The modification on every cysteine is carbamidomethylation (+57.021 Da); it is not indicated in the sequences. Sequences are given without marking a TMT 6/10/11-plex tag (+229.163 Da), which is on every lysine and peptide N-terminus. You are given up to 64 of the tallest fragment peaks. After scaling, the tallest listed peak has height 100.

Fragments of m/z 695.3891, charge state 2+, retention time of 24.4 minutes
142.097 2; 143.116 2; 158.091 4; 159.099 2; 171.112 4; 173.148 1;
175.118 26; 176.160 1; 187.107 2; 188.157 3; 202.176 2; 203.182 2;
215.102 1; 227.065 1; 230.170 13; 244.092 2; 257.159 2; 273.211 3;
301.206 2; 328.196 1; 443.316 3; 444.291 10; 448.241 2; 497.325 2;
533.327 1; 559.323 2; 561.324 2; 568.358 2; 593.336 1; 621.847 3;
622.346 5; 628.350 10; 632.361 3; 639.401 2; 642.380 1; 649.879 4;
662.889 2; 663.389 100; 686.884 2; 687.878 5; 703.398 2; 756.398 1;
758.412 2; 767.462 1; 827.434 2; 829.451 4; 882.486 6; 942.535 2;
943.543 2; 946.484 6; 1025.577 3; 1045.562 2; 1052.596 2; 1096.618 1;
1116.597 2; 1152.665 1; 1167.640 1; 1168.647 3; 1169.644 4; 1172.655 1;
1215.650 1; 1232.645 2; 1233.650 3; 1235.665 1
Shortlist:
1. AM[Oxidation]LAAQDVAVR (0.99)
Modified residues: oxidation on M2
Elemental formula: C56[13C]4H105N16[15N]O18S
Share of listed intensity explained: 71%
Backbone bonds with an ion: 10 of 10
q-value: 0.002
Measured neutral mass: 1388.764 Da
Assignments: 158.09 y(1)-NH3, 175.12 y(1), 230.17 tag ion, 257.16 y(2)-NH3, 273.21 a(1), 301.21 b(1), 328.20 y(3)-NH3, 444.29 y(4), 448.24 b(2), 497.33 b(3)-CH4SO, 533.33 a(3), 559.32 y(5), 561.32 b(3), 632.36 b(4), 639.40 b(5)-CH4SO, 663.39 precursor-CH4SO^2, 703.40 b(5), 758.41 y(7), 767.46 b(6)-CH4SO, 829.45 y(8), 882.49 b(7)-CH4SO, 942.54 y(9), 943.54 y(9) isotope, 946.48 b(7), 1025.58 y(10)-CH4SO, 1045.56 b(8), 1052.60 b(9)-CH4SO, 1116.60 b(9), 1215.65 b(10)

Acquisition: Experimental condition: organism: Haematococcus pluvialis; material: extracellular vesicles from culture medium; treatment: high light (350 µmol/m2/s) and sodium acetate (45 mM) stress; extract: exosome protein extraction kit, tryptic peptides; method: TMT labelling, HPLC fractionation, LC-MS/MS. Protease for the digest: trypsin.